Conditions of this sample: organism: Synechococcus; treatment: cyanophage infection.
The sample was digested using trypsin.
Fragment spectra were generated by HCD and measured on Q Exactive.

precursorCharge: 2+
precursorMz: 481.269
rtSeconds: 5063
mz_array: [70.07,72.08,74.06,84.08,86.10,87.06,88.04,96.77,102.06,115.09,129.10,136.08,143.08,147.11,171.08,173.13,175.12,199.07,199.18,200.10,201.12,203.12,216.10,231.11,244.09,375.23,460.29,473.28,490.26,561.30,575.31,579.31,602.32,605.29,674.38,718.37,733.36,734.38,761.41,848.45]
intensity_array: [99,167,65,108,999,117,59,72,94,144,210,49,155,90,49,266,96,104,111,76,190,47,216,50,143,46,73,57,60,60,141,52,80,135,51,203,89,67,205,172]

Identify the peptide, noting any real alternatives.
ISSVDSVVR
ID confidence: high

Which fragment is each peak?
{"imm(L/I)": 86.10, "a2": 173.13, "y7": 761.41, "b2": 201.12, "y8": 848.45, "imm(V)": 72.08, "y5": 575.31, "y1": 175.12, "y4": 460.29, "imm(D)": 88.04, "y6": 674.38}

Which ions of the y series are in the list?
y1, y4, y5, y6, y7 and y8.